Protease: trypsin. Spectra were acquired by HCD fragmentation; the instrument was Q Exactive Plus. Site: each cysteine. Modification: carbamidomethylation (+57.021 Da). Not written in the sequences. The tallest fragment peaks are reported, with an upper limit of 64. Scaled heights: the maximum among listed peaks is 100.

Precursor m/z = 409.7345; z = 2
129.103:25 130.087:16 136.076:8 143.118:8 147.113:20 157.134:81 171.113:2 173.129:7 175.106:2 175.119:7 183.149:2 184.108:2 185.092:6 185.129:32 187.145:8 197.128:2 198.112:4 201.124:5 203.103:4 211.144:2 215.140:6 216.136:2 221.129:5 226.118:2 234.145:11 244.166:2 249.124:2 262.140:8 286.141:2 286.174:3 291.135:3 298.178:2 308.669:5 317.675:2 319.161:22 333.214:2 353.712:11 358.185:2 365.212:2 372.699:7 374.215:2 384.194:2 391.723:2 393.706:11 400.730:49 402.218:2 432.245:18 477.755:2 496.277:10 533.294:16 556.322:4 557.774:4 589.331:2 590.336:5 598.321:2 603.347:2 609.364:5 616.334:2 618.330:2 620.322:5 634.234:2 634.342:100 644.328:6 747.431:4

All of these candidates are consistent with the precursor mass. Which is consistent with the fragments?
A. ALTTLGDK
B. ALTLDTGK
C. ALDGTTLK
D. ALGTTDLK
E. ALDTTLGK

Candidate A, ALTTLGDK. Series b and y, matched ions: 11 for A, 8 for B, 6 for C, 6 for D and 6 for E.

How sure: 0.99
Ions assigned: y(1)-H2O at 129.103, y(1)-NH3 at 130.087, internal-LG-CO at 143.118, y(1) at 147.113, a(2) at 157.134, internal-LG at 171.113, internal-TT-H2O at 185.092, b(2) at 185.129, internal-LT-CO at 187.145, internal-LT-H2O at 197.128, internal-TT at 203.103, internal-LT at 215.140, y(2) at 262.140, internal-LGD at 286.141, b(3) at 286.174, y(6)-H2O^2 at 308.669, y(6)^2 at 317.675, y(3) at 319.161, y(7)-H2O^2 at 365.212, y(7)^2 at 374.215, parent-H2O^2 at 400.730, y(4) at 432.245, y(5) at 533.294, y(6)-H2O at 616.334, y(6) at 634.342, y(7) at 747.431